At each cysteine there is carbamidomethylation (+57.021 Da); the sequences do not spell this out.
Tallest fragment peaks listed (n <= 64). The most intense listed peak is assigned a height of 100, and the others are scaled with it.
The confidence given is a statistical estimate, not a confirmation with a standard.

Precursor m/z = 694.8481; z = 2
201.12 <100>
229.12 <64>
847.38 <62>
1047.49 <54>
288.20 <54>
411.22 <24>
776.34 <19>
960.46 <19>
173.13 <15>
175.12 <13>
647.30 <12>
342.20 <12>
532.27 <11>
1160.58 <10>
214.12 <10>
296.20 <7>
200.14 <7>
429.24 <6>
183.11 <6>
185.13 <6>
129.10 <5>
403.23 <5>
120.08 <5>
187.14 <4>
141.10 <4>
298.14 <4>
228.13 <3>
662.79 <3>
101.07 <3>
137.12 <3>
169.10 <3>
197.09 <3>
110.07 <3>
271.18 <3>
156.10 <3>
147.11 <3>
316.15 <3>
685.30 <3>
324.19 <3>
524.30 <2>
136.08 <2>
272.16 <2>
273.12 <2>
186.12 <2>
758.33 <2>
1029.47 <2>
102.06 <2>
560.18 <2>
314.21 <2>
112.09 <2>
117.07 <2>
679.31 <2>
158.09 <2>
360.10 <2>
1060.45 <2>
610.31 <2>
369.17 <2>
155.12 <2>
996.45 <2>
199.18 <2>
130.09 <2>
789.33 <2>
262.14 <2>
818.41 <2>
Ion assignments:
y1 +R: 175.12
y2 +L: 288.20
y3 +D: 403.23
y4 +E: 532.27
y5 +D: 647.30
y6 +E: 776.34
y7 +A: 847.38
y8 +I: 960.46
y9 +S: 1047.49
y10 +I: 1160.58
b2 +DI: 229.12
b3 +I: 342.20
b4 +S: 429.24
y1-NH3: 158.09
y2-NH3: 271.18
y6-H2O: 758.33
y9-H2O: 1029.47
b3-H2O: 324.19
b4-H2O: 411.22
b5-H2O: 524.30
a2: 201.12
a3: 314.21
IA internal: 185.13
SIA internal: 272.16
DED internal: 360.10
imm(E): 102.06
imm(R-NH3): 112.09
Possible peptides:
* DIISIAEDEDLR (prob. 0.99)
Modifications: none | Chemical formula: C58H97N15O24 | Intensity explained: 79% | From protein: X-ray repair cross-complementing protein 6 (XRCC6, P12956) | Protein positions: 219-230 | Taxon: Homo sapiens | Residues whose order the peaks leave open: D1-I2

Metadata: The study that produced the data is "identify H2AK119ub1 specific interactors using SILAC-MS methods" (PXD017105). Sampled organism(s): Homo sapiens. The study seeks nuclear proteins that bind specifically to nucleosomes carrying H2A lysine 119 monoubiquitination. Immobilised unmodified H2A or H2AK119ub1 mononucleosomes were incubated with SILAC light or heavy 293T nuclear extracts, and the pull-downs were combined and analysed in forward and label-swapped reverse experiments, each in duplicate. Sample details: strain: HEK293T; material: nuclear extract pull-down; extract: mononucleosome pull-down, in-gel digest; bait: H2AK119ub1 mononucleosome and unmodified H2A mononucleosome mixed. The peptides result from digestion with trypsin. Mass spectrometer Q Exactive, fragmentation HCD.